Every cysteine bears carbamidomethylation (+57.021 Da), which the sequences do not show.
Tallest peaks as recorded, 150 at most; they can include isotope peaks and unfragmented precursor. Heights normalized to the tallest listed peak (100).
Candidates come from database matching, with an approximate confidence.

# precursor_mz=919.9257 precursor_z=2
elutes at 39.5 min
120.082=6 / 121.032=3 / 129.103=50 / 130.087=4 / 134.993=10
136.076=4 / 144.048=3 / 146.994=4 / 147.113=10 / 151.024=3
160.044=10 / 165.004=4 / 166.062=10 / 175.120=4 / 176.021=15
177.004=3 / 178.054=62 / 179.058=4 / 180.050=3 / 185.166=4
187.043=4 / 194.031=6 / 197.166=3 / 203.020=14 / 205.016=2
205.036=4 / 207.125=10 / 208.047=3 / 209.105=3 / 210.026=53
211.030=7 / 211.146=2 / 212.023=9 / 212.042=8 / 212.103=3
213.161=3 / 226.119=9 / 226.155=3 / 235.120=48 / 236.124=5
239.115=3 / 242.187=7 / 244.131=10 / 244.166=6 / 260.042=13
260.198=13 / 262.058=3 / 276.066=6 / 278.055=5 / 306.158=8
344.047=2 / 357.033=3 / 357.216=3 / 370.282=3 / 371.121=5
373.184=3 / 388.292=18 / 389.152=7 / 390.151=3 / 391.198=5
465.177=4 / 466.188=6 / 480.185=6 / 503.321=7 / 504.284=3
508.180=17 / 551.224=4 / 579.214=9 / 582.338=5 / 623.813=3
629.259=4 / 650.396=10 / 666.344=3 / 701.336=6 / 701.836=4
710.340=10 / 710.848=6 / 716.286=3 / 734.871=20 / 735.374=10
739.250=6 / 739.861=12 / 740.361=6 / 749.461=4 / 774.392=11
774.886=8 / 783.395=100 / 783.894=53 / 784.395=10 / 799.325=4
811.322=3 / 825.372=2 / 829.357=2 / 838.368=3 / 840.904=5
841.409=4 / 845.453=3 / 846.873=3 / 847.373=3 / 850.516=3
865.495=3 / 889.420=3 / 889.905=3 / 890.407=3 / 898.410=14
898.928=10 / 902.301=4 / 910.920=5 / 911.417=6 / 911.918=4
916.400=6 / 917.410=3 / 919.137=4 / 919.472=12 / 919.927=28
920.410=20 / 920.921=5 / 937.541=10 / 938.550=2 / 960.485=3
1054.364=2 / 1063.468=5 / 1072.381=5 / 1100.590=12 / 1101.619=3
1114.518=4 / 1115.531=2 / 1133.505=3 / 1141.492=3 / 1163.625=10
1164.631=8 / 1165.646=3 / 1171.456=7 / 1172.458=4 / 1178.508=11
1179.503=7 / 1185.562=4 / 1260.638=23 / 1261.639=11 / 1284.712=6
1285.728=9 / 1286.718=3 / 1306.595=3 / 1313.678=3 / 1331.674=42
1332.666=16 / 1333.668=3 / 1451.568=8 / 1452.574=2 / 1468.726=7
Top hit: (+43.01)-DDPHACYSTVFDKLK, probability 80%
Peak labels:
- y13^2, 783.395
- y13^2+i, 783.894
- y1-18, 129.103
- y11, 1331.674
- prec^2, 919.927
- y10, 1260.638
- y12^2, 734.871
- y3, 388.292
- b4, 508.180
- y2, 260.198
- y9, 1100.590
- y10+i, 1261.639
- y13-18^2, 774.392
- y5, 650.396
- y13^2+2i, 784.395
- y12^2+i, 735.374
- y8, 937.541
- y1, 147.113
- b5, 579.214
- internal PHA, 306.158
- b12, 1451.568
- y12, 1468.726
- b10-18, 1171.456
- y4, 503.321
- y2-18, 242.187
- internal PHAC, 466.188
- b6, 739.250
- Imm-F, 120.082
- prec-18^2+i, 911.417
- a4, 480.185
- b9-18, 1072.381
- b3, 371.121
- prec-18^2, 910.920
- y14^2, 840.904
- internal FDK, 391.198
- y14^2+i, 841.409
- prec-18^2+2i, 911.918
- Imm-Y, 136.076
- y6, 749.461
- a5, 551.224
- b10-18+i, 1172.458
- b7, 902.301
- y1-17, 130.087
- b14^2, 846.873
- y11-18, 1313.678
- y11^2, 666.344
- y3-18, 370.282
- y7, 850.516
- b14-17^2, 838.368
- b14^2+i, 847.373
- internal PHACYS, 716.286
- internal FDKL, 504.284
- internal DKL, 357.216
- y8+i, 938.550
- b12+i, 1452.574

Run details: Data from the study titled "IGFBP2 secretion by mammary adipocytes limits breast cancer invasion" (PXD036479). The material is from Homo sapiens. Sample conditions: material: conditioned medium; extract: GFP-trap immunoprecipitation after DTBP cross-linking. Protein cleavage by trypsin. Which instrument and fragmentation? Q Exactive HF and HCD.